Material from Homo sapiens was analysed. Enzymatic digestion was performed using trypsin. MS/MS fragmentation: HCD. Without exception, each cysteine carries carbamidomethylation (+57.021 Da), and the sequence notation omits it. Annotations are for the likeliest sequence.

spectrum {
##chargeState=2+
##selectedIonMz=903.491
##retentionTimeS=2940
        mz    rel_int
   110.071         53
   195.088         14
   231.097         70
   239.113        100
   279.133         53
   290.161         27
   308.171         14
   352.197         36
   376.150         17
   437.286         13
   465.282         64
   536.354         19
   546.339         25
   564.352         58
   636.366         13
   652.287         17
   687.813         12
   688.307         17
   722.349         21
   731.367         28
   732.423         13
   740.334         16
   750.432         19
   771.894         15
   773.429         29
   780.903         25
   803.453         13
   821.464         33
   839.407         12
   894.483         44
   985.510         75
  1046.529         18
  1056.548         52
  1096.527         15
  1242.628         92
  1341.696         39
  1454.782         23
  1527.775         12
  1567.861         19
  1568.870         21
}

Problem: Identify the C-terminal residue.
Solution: That is lysine (K).

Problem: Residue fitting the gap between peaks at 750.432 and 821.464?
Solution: A residue mass of 71.037, that of alanine (A), matches the observed gap of 71.032.

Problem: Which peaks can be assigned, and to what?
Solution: 636.366 = y5 | 773.429 = y6 +H | 985.510 = y8 +PN(deam) | 1056.548 = y9 +A | 1242.628 = y10 +W | 1341.696 = y11 +V | 1454.782 = y12 +L | 1567.861 = y13 +L | 239.113 = b2 +HT | 352.197 = b3 +L | 465.282 = b4 +L | 564.352 = b5 +V | 750.432 = b6 +W | 821.464 = b7 +A | 731.367 = b12^2 | 780.903 = b13^2 +V | 546.339 = b5-H2O | 732.423 = b6-H2O | 803.453 = b7-H2O | 771.894 = b13-H2O^2 | 437.286 = a4 | 536.354 = a5 | 894.483 = parent-H2O^2 | 740.334 = internal-PN(deam)HYQV | 110.071 = immonium H | 1568.870 = y13 M+1

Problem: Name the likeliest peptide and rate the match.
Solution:
1. HTLLVWAPN(deam)HYQVVK - 99%

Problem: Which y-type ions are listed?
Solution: y5, y6, y8, y9, y10, y11, y12 and y13.

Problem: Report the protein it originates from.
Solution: Solute carrier family 15 member 1 (SLC15A1, P46059), residues 460 to 474.

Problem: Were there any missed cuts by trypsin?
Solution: Zero.

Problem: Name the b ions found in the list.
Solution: b2, b3, b4, b5, b6, b7, b12 and b13.